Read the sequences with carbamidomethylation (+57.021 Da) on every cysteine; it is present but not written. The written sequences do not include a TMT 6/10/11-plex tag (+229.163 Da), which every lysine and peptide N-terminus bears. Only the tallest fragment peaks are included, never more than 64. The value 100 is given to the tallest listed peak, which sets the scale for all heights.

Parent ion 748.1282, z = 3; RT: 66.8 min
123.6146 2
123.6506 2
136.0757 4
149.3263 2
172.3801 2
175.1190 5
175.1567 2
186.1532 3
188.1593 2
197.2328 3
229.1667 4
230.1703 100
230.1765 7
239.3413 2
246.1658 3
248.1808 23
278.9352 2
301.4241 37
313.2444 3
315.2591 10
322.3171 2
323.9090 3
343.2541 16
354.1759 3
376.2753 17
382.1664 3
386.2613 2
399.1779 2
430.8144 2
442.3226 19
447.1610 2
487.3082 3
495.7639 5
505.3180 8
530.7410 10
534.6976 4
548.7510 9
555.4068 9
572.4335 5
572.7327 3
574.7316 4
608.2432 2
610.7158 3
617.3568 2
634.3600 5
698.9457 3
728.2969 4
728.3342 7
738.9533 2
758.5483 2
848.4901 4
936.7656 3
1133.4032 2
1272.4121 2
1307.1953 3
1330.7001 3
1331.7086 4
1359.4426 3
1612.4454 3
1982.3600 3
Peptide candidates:
#1 IVLKPQQETLEEK: 99%
Mods: only the fixed ones; Error: +3.3 ppm; Matched intensity: 49%; Cleavages seen: 8 of 12; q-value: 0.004; Residues the ladder does not order: P5-E8, T9-L10
Explained peaks:
376.28 y1
505.32 y2
634.36 y3
848.49 y5
1330.70 y9
343.25 b1
442.32 b2
555.41 b3
487.31 y2-H2O
315.26 a1
354.18 internal PQQ
230.17 cleaved tag
1331.71 y9 M+1

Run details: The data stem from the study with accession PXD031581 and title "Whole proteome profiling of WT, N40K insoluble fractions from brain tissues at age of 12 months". Source species: Mus musculus. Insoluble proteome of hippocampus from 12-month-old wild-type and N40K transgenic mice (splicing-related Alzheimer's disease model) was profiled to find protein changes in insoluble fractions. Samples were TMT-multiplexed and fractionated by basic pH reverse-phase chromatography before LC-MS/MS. Recorded for this sample: run type: fraction series; material: hippocampus; time: 12 months of age; extract: RIPA-insoluble fraction (8 M urea, 2% SDS); tmt mix: wild type and N40K transgenic; fraction: 25. The peptides come from proteins digested with trypsin. Fragmentation: HCD; instrument: Q Exactive HF.